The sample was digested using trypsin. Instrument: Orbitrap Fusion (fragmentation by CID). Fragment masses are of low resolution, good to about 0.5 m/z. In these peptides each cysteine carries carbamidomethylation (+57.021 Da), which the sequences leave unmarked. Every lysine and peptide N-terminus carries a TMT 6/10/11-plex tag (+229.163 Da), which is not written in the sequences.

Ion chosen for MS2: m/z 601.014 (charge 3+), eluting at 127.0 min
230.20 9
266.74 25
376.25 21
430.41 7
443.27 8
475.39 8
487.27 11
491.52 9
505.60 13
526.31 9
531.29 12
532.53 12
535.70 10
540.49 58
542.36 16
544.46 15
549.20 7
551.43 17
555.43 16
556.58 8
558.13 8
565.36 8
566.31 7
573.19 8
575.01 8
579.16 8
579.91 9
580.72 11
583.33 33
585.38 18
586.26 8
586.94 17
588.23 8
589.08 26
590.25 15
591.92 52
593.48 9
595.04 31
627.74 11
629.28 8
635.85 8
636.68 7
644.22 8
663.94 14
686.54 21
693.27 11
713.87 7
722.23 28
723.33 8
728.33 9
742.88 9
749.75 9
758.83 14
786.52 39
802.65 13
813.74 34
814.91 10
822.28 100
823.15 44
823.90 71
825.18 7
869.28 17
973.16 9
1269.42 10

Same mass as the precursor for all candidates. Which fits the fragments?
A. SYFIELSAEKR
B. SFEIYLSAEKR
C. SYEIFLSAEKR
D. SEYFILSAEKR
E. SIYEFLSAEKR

The answer is SIYEFLSAEKR, option E. Matched b and y ions by option: 9 for A, 7 for B, 8 for C, 6 for D and 11 for E.

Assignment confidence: high
Labelled peaks: y2 2+ = 266.74, y7 2+ = 540.49, y9 2+ = 686.54, y10 2+ = 742.88, b2 = 430.41, b3 = 593.48, b4 = 722.23, b5 = 869.28, b7 2+ = 535.70, b10 2+ = 813.74, b7-H2O 2+ = 526.31, a3 = 565.36, parent-H2O 3+ = 595.04, b4 13C = 723.33